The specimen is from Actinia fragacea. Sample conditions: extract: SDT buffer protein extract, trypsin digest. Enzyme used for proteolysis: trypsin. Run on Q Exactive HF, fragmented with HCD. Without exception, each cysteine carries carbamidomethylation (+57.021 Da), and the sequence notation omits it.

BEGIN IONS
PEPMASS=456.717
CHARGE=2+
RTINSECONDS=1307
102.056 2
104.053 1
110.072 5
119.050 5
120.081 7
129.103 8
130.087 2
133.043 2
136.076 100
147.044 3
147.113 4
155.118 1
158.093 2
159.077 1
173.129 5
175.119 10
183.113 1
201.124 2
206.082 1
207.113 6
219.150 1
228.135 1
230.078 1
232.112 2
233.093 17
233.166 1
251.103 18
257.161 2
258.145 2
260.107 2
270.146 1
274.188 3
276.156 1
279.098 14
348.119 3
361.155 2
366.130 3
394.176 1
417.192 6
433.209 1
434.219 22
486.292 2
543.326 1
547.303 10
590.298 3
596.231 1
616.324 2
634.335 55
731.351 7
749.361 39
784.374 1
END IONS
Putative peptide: YDSICVR
Match confidence: 0.99
Other contenders: nothing close
PTMs: only the fixed ones; Calculated mass: 911.4171 Da; Share of listed intensity explained: 79%; Backbone bonds with an ion: 6 of 6; Residues the ladder does not order: none
Peak annotations: {"136.076": "Y immonium", "634.335": "y5", "749.361": "y6", "434.219": "y3", "251.103": "a2", "279.098": "b2", "175.119": "y1", "547.303": "y4", "731.351": "y6-H2O", "417.192": "y3-NH3", "173.129": "internal SI-CO", "348.119": "b3-H2O", "274.188": "y2", "366.130": "b3", "232.112": "internal CV-CO", "361.155": "internal SIC", "201.124": "internal SI", "260.107": "internal CV", "133.043": "C(cam) immonium", "158.093": "y1-NH3", "257.161": "y2-NH3", "616.324": "y5-H2O", "183.113": "internal SI-H2O"}